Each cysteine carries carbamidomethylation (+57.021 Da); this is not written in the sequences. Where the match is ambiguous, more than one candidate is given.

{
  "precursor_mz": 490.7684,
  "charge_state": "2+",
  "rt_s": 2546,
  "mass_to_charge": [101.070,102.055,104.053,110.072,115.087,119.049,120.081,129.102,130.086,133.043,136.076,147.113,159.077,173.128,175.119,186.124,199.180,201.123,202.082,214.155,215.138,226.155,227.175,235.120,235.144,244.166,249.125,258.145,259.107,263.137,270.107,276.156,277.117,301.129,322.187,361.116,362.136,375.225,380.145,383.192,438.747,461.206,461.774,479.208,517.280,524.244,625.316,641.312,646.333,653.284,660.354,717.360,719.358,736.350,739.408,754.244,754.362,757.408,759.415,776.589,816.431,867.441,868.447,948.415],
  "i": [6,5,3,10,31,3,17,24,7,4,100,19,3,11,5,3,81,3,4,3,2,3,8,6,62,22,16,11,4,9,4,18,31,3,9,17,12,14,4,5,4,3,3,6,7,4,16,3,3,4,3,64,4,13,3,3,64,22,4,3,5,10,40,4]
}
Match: IIESYVEK
Confidence: very high, 99%
Formula: C45H73N9O15
Theoretical neutral mass: 979.5226 Da
Precursor mass error: -0.4 ppm
Cleavages seen: 6 of 7
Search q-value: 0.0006
Protein's organism: Drosophila melanogaster
Neutral mass: 979.522 Da
Order taken from the database: S4-Y5
Peak annotations: 147.113 -> y(1) +K, 276.156 -> y(2) +E, 375.225 -> y(3) +V, 625.316 -> y(5) +SY, 754.362 -> y(6) +E, 867.441 -> y(7) +I, 227.175 -> b(2) +II, 129.102 -> y(1)-H2O, 130.086 -> y(1)-NH3, 258.145 -> y(2)-H2O, 736.350 -> y(6)-H2O, 199.180 -> a(2), 235.144 -> internal-YV-CO, 263.137 -> internal-YV, 362.136 -> internal-ESY-H2O, 380.145 -> internal-ESY, 102.055 -> E immonium, 136.076 -> Y immonium

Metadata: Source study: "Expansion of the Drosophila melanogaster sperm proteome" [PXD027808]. Species of origin: Drosophila melanogaster. Sample details: strain: w1118; material: sperm from seminal vesicles; time: 7 days old; medium: cornmeal medium. The proteins were cleaved with trypsin. The instrument used was Q Exactive.